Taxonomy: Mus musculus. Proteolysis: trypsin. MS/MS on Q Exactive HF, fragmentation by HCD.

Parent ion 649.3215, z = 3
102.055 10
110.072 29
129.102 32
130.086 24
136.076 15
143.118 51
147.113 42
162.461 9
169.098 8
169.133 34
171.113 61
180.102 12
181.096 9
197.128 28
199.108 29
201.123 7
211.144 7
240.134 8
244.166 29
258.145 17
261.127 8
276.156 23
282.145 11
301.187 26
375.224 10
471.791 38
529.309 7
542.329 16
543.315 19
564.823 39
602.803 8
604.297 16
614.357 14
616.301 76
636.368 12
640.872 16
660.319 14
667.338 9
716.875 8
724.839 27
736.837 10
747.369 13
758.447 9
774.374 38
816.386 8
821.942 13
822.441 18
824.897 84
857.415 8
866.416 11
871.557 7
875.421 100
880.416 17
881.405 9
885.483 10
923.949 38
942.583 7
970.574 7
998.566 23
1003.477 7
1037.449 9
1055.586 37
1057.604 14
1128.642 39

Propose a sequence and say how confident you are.
VPTTVEDRVSDCTPAVEK
Match confidence: firm

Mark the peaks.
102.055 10 imm. E
110.072 29 unassigned
129.102 32 y1-H2O
130.086 24 y1-NH3
136.076 15 unassigned
143.118 51 unassigned
147.113 42 y1
162.461 9 unassigned
169.098 8 unassigned
169.133 34 a2
171.113 61 unassigned
180.102 12 unassigned
181.096 9 unassigned
197.128 28 b2
199.108 29 unassigned
201.123 7 unassigned
211.144 7 unassigned
240.134 8 unassigned
244.166 29 unassigned
258.145 17 y2-H2O
261.127 8 unassigned
276.156 23 y2
282.145 11 unassigned
301.187 26 unassigned
375.224 10 y3
471.791 38 unassigned
529.309 7 unassigned
542.329 16 unassigned
543.315 19 y5
564.823 39 unassigned
602.803 8 y11 2+
604.297 16 unassigned
614.357 14 unassigned
616.301 76 y17 3+
636.368 12 unassigned
640.872 16 unassigned
660.319 14 y12 2+
667.338 9 unassigned
716.875 8 unassigned
724.839 27 y13 2+
736.837 10 unassigned
747.369 13 y7
758.447 9 unassigned
774.374 38 y14 2+
816.386 8 y15-NH3 2+
821.942 13 unassigned
822.441 18 unassigned
824.897 84 y15 2+
857.415 8 unassigned
866.416 11 y16-H2O 2+
871.557 7 unassigned
875.421 100 y16 2+
880.416 17 unassigned
881.405 9 unassigned
885.483 10 unassigned
923.949 38 y17 2+
942.583 7 unassigned
970.574 7 unassigned
998.566 23 unassigned
1003.477 7 unassigned
1037.449 9 unassigned
1055.586 37 unassigned
1057.604 14 unassigned
1128.642 39 unassigned